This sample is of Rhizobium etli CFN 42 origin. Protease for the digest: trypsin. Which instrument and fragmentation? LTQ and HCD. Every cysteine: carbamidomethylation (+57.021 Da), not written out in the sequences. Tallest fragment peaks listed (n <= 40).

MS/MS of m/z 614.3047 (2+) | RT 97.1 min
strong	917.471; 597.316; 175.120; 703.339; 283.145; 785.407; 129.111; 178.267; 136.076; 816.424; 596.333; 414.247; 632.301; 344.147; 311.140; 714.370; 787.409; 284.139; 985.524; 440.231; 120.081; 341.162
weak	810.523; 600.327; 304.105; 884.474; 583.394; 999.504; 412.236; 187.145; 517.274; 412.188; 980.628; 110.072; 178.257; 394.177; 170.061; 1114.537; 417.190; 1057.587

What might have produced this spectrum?
YFTLADEAAAR 99%

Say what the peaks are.
imm(F) at 120.081; imm(Y) at 136.076; y1 at 175.120; a2 at 283.145; b2 at 311.140; b3-H2O at 394.177; b3 at 412.188; y5 at 517.274; y6 at 632.301; y7 at 703.339; y8 at 816.424; y9 at 917.471
Probable second peptide in the scan: LDDVANWPAAR [z=2] - b3 at 344.147; y4 at 414.247; y5 at 600.327; y6 at 714.370; y7 at 785.407; y8 at 884.474; y9 at 999.504; y10 at 1114.537